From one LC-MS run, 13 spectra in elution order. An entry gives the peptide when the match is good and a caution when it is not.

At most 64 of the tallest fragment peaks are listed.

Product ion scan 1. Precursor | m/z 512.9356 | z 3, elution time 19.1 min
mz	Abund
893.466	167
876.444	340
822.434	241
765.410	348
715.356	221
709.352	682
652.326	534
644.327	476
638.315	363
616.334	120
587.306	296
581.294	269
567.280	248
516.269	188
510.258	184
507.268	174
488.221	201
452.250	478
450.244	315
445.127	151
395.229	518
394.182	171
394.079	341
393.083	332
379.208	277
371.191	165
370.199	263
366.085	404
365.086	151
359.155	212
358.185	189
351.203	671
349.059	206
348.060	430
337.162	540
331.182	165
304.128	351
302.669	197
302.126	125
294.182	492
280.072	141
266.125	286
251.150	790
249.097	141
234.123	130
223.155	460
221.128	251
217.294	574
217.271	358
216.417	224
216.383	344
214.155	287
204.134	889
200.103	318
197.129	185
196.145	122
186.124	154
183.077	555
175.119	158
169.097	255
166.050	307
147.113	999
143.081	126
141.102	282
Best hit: AQHLHQLAADTFK[+57.0215] - doubtful; else AQHLH[+57.0215]QLAADTFK - doubtful; else AQHLHQLAAD[+57.0215]TFK - doubtful; else AQH[+57.0215]LHQLAADTFK - doubtful
Same sequence; the site is what is uncertain.
Annotation (top candidate): b2-NH3 at 183.08; y1-H2O at 186.12; b2 at 200.10; y1 at 204.13; b3 at 337.16; y2 at 351.20; b6++ at 358.19; int AADT at 359.16; int LAAD at 371.19; int QHL at 379.21; b4 at 450.24; y3 at 452.25; int QHLH at 516.27; y4 at 567.28; b5 at 587.31; y5 at 638.32; y6 at 709.35; b6 at 715.36; y7 at 822.43

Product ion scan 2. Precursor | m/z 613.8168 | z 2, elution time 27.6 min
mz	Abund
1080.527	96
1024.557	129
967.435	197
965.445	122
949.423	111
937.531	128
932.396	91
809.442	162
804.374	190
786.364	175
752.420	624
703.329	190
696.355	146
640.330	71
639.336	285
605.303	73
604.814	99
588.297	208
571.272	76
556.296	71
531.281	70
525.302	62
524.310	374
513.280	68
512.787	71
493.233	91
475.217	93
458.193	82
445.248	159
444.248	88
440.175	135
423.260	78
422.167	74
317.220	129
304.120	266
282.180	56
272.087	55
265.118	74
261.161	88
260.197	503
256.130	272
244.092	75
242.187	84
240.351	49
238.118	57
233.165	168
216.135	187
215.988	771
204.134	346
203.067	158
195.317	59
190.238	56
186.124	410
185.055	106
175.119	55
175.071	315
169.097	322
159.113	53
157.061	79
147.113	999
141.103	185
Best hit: DSSK[+57.0215]IDTYLK - leaning
Annotation: y1 at 147.11; a2 at 175.07; b2-H2O at 185.06; b2 at 203.07; y2-H2O at 242.19; y2 at 260.20; int TY at 265.12; b3-H2O at 272.09; y3 at 423.26; b4-NH3 at 458.19; b4 at 475.22; int IDTY at 493.23; y8++ at 512.79; y4 at 524.31; y9++ at 556.30; b5-NH3 at 571.27; b5 at 588.30; precursor-H2O++ at 604.81; precursor-NH3++ at 605.30; y5 at 639.34; b6 at 703.33; y6 at 752.42; b7-H2O at 786.36; b7 at 804.37; y7 at 937.53; b8-H2O at 949.42; b8 at 967.44; y8 at 1024.56; b9 at 1080.53

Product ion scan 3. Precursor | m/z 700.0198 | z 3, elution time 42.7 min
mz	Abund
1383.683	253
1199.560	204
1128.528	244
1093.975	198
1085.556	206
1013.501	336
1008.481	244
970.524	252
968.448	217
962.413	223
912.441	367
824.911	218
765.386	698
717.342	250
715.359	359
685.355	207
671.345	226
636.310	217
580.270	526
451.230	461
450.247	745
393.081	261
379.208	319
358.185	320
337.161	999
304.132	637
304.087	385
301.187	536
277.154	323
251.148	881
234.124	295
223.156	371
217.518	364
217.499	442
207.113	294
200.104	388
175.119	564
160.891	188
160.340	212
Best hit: AQHLHQLAADTFK[+57.0215]EFER - leaning
Annotation: y1 at 175.12; b2 at 200.10; int HL-CO at 223.16; int HL at 251.15; b3 at 337.16; b6++ at 358.19; int QHL at 379.21; b4 at 450.25; y3 at 451.23; y4 at 580.27; b6 at 715.36; y5 at 765.39; y13++ at 824.91; y6 at 912.44; b9 at 970.52; y7 at 1013.50; b10 at 1085.56; y8 at 1128.53; y9 at 1199.56; y11 at 1383.68

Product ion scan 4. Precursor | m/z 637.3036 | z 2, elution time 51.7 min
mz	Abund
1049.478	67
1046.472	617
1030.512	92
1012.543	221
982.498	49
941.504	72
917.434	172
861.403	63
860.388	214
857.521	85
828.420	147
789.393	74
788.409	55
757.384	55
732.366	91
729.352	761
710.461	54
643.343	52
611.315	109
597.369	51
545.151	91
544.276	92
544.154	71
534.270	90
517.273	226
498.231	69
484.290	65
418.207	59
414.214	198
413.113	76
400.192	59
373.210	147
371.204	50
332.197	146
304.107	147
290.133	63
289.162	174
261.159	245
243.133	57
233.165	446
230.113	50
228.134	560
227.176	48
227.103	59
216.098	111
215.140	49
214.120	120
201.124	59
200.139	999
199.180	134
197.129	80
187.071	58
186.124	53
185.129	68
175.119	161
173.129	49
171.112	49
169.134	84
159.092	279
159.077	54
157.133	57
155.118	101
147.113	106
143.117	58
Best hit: [+57.0215]-AVWMPDVENR - leaning
Annotation: immonium W at 159.09; y1 at 175.12; a2 at 200.14; b2 at 228.13; y2 at 289.16; y3-H2O at 400.19; b3 at 414.21; y3 at 418.21; y4 at 517.27; y6 at 729.35; y7 at 860.39; y8 at 1046.47

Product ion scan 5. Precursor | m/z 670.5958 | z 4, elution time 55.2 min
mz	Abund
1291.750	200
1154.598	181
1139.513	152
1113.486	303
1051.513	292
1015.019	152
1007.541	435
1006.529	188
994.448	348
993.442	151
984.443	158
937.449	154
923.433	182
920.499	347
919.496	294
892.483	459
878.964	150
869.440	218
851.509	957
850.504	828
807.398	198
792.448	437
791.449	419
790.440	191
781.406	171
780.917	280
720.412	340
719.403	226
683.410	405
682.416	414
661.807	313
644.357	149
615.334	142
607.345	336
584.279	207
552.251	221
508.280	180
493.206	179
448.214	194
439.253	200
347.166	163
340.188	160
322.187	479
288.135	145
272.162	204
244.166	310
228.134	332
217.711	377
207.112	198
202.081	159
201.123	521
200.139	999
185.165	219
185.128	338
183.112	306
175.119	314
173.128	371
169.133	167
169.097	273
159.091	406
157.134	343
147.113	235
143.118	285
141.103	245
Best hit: KN[+0.9840]GNHVANSPVSIMVVQSEIGDARR - tentative; else KNGN[+0.9840]HVANSPVSIMVVQSEIGDARR - doubtful
Same sequence; the site is what is uncertain.
Annotation (top candidate): y1 at 175.12; b5 at 552.25; y11++ at 615.33; y14++ at 780.92; y16++ at 878.96; b9 at 923.43; y19++ at 1015.02

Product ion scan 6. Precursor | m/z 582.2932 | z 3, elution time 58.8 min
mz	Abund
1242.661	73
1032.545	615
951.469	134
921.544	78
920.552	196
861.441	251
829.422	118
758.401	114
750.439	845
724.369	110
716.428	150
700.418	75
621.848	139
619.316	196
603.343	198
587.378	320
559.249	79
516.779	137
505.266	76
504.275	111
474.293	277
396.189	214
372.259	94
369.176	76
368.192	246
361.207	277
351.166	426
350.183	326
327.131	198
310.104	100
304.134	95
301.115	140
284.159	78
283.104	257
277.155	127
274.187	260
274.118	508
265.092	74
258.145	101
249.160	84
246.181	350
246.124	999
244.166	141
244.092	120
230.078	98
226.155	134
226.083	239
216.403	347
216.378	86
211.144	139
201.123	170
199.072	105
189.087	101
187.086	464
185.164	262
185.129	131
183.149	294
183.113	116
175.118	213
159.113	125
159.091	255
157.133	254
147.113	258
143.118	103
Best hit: SWNDPLYH[+15.9949]LVTEVR - leaning; else SWNDP[+15.9949]LYHLVTEVR - doubtful
Same sequence; the site is what is uncertain.
Annotation (top candidate): immonium W at 159.09; y1 at 175.12; a2 at 246.12; b2 at 274.12; y2 at 274.19; int NDP at 327.13; y4 at 504.28; y8++ at 516.78; y5 at 603.34; y10++ at 621.85; y6 at 716.43; y13++ at 829.42; y8 at 1032.55; y10 at 1242.66

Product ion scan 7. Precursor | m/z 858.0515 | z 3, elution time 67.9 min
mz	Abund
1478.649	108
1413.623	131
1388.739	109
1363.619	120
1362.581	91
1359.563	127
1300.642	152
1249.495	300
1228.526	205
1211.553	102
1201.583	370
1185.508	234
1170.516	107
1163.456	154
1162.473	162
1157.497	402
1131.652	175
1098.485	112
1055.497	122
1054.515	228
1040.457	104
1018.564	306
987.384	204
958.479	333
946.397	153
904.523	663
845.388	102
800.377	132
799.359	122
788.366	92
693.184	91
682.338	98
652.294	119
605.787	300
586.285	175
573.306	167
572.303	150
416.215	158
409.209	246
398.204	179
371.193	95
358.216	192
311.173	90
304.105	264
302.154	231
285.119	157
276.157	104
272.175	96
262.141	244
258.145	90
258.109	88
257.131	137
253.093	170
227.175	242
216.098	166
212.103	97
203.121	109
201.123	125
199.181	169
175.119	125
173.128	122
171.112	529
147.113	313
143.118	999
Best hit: AVMVSH[+57.0215]YIHDLSSEM[+15.9949]FNEFDK - leaning
Annotation: a2 at 143.12; y1 at 147.11; b2 at 171.11; y2 at 262.14; b3 at 302.15; y3 at 409.21; b10++ at 605.79; y5 at 652.29; b6 at 682.34; y6 at 799.36; b7 at 845.39; y7 at 946.40; b8 at 958.48; y9 at 1162.47; y10-CH4SO at 1185.51; y10 at 1249.50; y11 at 1362.58; y12-CH4SO at 1413.62

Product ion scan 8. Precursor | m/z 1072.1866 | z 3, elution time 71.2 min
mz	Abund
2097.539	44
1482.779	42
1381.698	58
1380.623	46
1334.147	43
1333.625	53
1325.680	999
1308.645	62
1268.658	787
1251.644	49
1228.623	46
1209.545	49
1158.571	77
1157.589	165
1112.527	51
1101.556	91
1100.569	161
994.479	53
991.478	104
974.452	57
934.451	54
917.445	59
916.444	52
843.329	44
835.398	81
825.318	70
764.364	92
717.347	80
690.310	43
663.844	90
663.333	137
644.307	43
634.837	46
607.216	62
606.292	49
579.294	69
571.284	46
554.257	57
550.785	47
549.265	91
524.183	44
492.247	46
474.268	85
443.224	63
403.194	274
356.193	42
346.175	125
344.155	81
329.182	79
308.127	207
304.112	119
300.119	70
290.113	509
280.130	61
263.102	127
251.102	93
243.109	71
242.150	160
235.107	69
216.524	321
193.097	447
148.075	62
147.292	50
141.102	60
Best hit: [+57.0215]-YSIQNTQVAFC[+57.0215]FSETIPAPTGKNEAQQK - doubtful; else YSIQNTQVAFC[+57.0215]FSETIPAPTGK[+57.0215]NEAQQK - doubtful
Same sequence; the site is what is uncertain.
Annotation (top candidate): a1 at 193.10; int FS at 235.11; int IQ at 242.15; int QN at 243.11; a2 at 280.13; b2-H2O at 290.11; b2 at 308.13; int SIQ at 329.18; int QNT at 344.16; int IQN at 356.19; b3-H2O at 403.19; y8-NH3++ at 443.22; y4 at 474.27; int C[+57.0215]FSE at 524.18; b4 at 549.27; y10++ at 550.79; y12++ at 634.84; y6 at 717.35; b6 at 764.36; b8-NH3 at 974.45; b8 at 991.48; y18-H2O++ at 994.48; y10 at 1100.57; y20++ at 1112.53; y12-NH3 at 1251.64; y12 at 1268.66; y24++ at 1333.63; y14 at 1482.78

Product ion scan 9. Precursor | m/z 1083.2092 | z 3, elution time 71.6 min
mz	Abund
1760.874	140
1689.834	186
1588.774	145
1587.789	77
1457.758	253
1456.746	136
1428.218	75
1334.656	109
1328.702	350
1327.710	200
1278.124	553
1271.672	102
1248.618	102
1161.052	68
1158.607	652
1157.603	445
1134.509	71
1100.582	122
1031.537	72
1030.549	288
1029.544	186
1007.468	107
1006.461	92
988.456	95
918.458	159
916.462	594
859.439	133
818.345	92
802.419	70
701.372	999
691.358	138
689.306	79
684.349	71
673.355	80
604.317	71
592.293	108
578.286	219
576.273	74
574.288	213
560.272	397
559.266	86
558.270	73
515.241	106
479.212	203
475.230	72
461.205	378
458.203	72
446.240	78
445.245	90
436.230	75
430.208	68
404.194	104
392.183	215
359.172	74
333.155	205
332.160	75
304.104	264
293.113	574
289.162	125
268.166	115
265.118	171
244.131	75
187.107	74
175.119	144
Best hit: YEVSVIPEYVSGPGSPLTGNAATEEVRGNPR picked at isotope +2 - tentative
Annotation: y1 at 175.12; int VSG at 244.13; a2 at 265.12; b2 at 293.11; b3 at 392.18; b4-H2O at 461.21; b4 at 479.21; b5-H2O at 560.27; b5 at 578.29; b6-H2O at 673.36; b6 at 691.36; b11-H2O at 1248.62; y25++ at 1278.12; y26++ at 1334.66

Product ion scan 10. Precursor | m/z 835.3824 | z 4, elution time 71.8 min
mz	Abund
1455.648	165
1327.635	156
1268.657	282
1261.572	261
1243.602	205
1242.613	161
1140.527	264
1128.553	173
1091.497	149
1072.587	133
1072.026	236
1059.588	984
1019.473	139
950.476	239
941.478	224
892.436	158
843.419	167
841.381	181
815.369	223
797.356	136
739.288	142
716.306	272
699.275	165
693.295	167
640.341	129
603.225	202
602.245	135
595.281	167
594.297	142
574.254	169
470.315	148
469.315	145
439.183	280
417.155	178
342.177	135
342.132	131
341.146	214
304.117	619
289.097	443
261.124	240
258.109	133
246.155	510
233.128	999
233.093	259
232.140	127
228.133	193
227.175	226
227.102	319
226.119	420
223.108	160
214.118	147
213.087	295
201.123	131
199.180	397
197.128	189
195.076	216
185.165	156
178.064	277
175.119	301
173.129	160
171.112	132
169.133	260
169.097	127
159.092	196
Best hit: C[+57.0215]QQEGLVPQDGPEDERDHWQQFYFLSK picked at isotope +2 - fairly confident
Calculated mass: 3335.4942 Da
Explained intensity: 19%
Order taken from the database: C1-Q2, E4-G5, P8-D10, G11-D14, E15-K27
Annotation: immonium W at 159.09; b2 at 289.10; b3 at 417.16; y13+++ at 595.28; b5 at 603.23; y5-NH3 at 640.34; b6-NH3 at 699.28; b6 at 716.31; b7-H2O at 797.36; b7 at 815.37; y20+++ at 841.38; y13++ at 892.44; y17++ at 1091.50; y20++ at 1261.57

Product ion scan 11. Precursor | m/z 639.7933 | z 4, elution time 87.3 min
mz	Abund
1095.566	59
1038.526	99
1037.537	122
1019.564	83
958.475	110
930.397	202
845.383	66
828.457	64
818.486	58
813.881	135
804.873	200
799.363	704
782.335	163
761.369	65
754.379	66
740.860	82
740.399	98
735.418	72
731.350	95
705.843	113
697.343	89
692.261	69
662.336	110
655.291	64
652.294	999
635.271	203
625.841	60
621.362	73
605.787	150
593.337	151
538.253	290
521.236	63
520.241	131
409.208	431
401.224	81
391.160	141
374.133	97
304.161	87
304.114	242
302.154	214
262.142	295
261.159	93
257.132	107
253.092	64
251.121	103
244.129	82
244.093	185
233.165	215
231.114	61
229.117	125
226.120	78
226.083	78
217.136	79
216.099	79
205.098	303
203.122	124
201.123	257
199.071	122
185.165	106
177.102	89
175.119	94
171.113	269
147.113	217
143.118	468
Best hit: AVMVSH[+57.0215]YIHDLSSEMFNEFDK - tentative; else AVMVSHYIH[+57.0215]DLSSEMFNEFDK - doubtful
Same sequence; the site is what is uncertain.
Annotation (top candidate): a2 at 143.12; y1 at 147.11; b2 at 171.11; int LS at 201.12; int VM-CO at 203.12; int NE-CO at 216.10; int NE-H2O at 226.08; int DL at 229.12; int VM at 231.11; int NE at 244.09; y2-H2O at 244.13; int HD at 253.09; y2 at 262.14; b3 at 302.15; int SSE at 304.11; int FNE at 391.16; b4 at 401.22; y3 at 409.21; y4-H2O at 520.24; y4 at 538.25; b10++ at 605.79; y5-NH3 at 635.27; y5 at 652.29; b11++ at 662.34; b12++ at 705.84; y6-NH3 at 782.34; y6 at 799.36; b14-H2O++ at 804.87; b14++ at 813.88; b7 at 845.38; y7 at 930.40; b8 at 958.48

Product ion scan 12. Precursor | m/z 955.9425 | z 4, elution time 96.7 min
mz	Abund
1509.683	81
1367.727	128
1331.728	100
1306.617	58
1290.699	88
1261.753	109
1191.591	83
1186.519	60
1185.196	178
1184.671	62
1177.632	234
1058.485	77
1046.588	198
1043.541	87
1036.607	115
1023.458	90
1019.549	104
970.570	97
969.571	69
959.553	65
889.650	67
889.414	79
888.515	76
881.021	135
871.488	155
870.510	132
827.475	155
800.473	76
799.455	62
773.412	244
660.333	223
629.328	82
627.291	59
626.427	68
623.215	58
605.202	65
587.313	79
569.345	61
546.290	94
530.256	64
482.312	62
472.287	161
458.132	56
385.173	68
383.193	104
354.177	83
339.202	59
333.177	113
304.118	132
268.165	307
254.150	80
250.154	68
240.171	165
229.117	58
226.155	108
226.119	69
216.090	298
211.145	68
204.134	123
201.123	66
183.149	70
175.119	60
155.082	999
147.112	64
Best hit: GPLPGVEFVLEHDGEEAPQQFSEDGDFVINNVEGK with a sodium ion in place of a proton (+21.982 Da); the site is not settled - tentative
Annotation: y1 at 147.11; b2 at 155.08; y2 at 204.13; a3 at 240.17; b3-H2O at 250.15; int PGV at 254.15; b3 at 268.17; y3 at 333.18; int PQQ at 354.18; int PGVE at 383.19; int PGVEF at 530.26; y5 at 546.29; b12-H2O++ at 629.33; y6 at 660.33; y7 at 773.41; y9 at 1019.55; y19++ at 1058.49; y32+++ at 1185.20; y11 at 1191.59; y12 at 1306.62

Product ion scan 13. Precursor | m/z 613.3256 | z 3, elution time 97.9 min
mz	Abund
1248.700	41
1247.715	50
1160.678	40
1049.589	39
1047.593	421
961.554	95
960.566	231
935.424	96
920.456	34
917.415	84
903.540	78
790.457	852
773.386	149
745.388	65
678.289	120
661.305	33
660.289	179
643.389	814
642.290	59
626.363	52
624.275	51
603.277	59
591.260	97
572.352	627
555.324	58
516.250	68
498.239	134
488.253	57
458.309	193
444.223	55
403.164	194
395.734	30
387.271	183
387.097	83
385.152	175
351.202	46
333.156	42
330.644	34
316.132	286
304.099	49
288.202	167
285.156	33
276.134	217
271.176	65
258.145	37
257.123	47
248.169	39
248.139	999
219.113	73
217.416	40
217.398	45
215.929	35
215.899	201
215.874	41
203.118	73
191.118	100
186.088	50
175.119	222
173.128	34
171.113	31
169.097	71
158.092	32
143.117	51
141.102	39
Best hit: [+57.0215]-AFPAM[+15.9949]SLSGLFANAVLR - leaning
Annotation: int PA-CO at 141.10; int GL-CO at 143.12; y1-NH3 at 158.09; int PA at 169.10; int GL at 171.11; y1 at 175.12; int AN at 186.09; int FA-CO at 191.12; int FA at 219.11; a2 at 248.14; int ANA at 257.12; int LSG at 258.15; y2-NH3 at 271.18; b2 at 276.13; int NAV at 285.16; y2 at 288.20; int PAM[+15.9949] at 316.13; int FAN at 333.16; y3 at 387.27; y7++ at 395.73; int PAM[+15.9949]S at 403.16; b4 at 444.22; y4 at 458.31; int PAM[+15.9949]SL at 516.25; y5-NH3 at 555.32; y5 at 572.35; b5 at 591.26; int PAM[+15.9949]SLS at 603.28; y6-NH3 at 626.36; y6 at 643.39; b6 at 678.29; y7 at 790.46; y8 at 903.54; b9-H2O at 917.42; b9 at 935.42; y9 at 960.57; y10 at 1047.59; y11 at 1160.68; y12 at 1247.72

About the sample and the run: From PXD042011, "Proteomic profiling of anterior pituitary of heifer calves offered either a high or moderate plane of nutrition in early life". Sample: Bos taurus. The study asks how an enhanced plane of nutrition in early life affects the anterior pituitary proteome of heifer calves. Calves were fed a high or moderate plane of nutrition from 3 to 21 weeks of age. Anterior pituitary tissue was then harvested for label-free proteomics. Recorded for this sample: material: anterior pituitary; time: 21 weeks of age. Proteolytic enzyme: trypsin. Spectra were acquired by HCD fragmentation; the instrument was Q Exactive HF.